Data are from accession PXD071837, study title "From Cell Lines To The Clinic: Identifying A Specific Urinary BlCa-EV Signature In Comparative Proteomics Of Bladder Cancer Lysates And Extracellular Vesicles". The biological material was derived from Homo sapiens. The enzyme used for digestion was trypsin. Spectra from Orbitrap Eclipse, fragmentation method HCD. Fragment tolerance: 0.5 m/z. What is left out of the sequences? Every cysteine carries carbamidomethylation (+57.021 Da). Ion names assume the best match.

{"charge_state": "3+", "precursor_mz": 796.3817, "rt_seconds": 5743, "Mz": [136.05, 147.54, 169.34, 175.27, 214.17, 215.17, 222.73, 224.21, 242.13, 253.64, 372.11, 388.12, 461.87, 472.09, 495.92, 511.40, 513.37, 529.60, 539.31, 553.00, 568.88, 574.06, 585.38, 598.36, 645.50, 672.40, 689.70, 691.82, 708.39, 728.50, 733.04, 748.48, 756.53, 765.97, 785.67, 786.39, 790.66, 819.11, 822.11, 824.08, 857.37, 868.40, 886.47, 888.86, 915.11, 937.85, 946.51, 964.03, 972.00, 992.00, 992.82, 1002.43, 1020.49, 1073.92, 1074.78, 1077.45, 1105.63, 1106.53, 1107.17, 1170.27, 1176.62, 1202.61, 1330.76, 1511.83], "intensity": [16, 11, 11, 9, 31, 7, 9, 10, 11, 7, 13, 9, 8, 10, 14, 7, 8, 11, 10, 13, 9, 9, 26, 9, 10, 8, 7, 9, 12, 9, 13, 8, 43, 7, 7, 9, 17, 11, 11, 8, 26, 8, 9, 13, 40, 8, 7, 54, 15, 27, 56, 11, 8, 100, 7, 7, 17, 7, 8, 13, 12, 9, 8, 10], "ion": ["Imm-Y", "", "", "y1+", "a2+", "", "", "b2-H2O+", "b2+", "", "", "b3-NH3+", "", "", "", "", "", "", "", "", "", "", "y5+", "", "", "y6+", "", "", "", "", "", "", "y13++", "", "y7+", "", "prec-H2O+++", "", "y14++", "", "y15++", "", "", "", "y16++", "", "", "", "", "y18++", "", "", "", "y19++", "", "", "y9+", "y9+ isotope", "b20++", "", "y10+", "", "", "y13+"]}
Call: QLYGPDAMPTHACCLSPSLIR (prob. 99%)
Modified residues: only the fixed ones
Molecular formula: C102H163N29O31S3
Monoisotopic mass: 2386.1232 Da
Mass error: +0.0 ppm
Explained intensity: 47%
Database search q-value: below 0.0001
Protein's organism: Homo sapiens